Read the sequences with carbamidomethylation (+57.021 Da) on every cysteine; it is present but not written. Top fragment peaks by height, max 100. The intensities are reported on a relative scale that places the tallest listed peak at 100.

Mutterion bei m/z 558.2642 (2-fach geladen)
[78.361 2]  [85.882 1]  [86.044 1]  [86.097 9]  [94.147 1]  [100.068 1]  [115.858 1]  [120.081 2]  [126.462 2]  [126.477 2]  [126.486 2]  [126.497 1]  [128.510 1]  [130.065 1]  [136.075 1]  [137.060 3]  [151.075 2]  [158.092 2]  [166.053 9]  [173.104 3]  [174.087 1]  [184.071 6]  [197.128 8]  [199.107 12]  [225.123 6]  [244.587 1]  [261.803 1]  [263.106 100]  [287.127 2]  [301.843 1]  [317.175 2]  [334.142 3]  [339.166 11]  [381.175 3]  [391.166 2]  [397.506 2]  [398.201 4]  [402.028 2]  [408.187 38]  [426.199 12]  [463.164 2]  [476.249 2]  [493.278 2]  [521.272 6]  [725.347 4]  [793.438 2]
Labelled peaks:
86.097,immonium L/I
166.053,y1
197.128,a2
199.107,y2-CH4SO
225.123,b2
263.106,y2
334.142,y3
339.166,b3
391.166,y4
398.201,a4
408.187,b4-H2O
426.199,b4
521.272,b5-H2O
ID: [-17.0265]-QINSLWGAPM[+15.9949]
Probability correct: 99%
PTMs: cyclisation to pyroglutamate on the N-terminus and oxidation on M10; Elemental formula: C50H74N12O15S; Explained intensity: 78%; Cleavages seen: 7 of 9; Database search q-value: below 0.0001; Species: Sordaria macrospora; Order not shown by the fragments: Q1-I2, L5-W6

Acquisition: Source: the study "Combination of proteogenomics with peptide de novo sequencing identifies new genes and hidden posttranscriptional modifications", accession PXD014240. Sampled organism(s): Sordaria macrospora. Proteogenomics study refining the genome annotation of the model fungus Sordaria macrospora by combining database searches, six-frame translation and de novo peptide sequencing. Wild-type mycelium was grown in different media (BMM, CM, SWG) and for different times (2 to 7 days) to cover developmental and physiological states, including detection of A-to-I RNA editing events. Experimental condition: strain: R19027 (wild type); genotype: wild type; genome: PRJNA391581; material: mycelium; time: 7 days; medium: BMM liquid medium; method: trypsin digestion, pH 8. The peptides come from proteins digested with trypsin.